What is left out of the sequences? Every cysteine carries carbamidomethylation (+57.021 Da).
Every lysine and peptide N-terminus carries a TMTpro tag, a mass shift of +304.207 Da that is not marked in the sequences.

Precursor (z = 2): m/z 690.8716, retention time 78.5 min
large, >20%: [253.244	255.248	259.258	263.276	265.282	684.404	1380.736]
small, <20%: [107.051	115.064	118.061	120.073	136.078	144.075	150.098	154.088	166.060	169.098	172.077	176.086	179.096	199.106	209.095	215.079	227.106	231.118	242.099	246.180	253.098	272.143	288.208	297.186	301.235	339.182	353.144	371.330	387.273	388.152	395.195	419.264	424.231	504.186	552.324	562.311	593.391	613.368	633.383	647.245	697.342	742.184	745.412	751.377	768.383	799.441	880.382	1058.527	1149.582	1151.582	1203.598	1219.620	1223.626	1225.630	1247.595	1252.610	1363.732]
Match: NYDAPEVIR
Certainty: 0.90
Runners-up: nothing close
Modifications: only the fixed ones
Calculated mass: 1379.7370 Da
Error: -6.0 ppm
Matched intensity: 12%
Bonds covered: 6 of 8
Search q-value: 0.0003
Species: Cricetulus griseus
Residues the ladder does not order: P5-E6, I8-R9
Fragment annotation:
  684.404 y6
  136.078 imm(Y)
  768.383 b4
  799.441 y7
  697.342 b3
  419.264 b1
  613.368 y5
  288.208 y2
  387.273 y3

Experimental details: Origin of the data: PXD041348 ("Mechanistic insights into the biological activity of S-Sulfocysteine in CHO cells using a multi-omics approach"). The sample comes from Cricetulus griseus. Experimental condition: run type: fraction series; strain: CHO-K1 GS; material: cells; extract: tryptic peptides, high pH reversed-phase fraction; fraction: fraction 1. Protein digestion was performed with trypsin. Measurements were performed with timsTOF Pro as the instrument.